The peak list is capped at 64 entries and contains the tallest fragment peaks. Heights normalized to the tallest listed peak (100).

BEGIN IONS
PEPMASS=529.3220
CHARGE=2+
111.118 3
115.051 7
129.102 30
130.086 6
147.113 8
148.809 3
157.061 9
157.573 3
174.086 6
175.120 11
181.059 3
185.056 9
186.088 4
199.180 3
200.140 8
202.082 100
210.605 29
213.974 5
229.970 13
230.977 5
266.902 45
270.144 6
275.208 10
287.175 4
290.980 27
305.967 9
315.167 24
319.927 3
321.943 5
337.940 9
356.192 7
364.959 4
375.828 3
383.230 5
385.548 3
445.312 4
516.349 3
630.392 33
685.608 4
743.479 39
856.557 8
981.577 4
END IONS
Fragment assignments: 202.08 = b2, 743.48 = y7, 630.39 = y6, 129.10 = y1-H2O, 315.17 = b3, 275.21 = y2, 185.06 = b2-NH3, 147.11 = y1, 856.56 = y8, 356.19 = internal INAG, 174.09 = a2, 130.09 = y1-NH3, 445.31 = y4, 186.09 = internal NA, 287.18 = a3, 516.35 = y5
Suggested sequence: SNIINAGLKK, probability 99%
Mods: none
Formula: C46H84N14O14
Theoretical neutral mass: 1056.6291 Da
Precursor error: +0.3 ppm
Share of listed intensity explained: 56%
Source protein: ATP-dependent helicase/deoxyribonuclease subunit B (addB, P23477)
Species: Bacillus subtilis
Observed mass: 1056.629 Da

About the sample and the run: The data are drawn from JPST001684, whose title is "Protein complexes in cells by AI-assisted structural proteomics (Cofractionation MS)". Organism: Bacillus subtilis subsp. subtilis str. 168. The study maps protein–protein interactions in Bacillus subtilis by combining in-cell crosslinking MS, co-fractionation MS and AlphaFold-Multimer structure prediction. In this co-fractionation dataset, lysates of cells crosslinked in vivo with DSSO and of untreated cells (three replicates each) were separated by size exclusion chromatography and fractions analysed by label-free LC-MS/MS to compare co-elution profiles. Sample details: strain: 168. Proteolytic enzyme: trypsin. For these measurements the instrument was Q Exactive.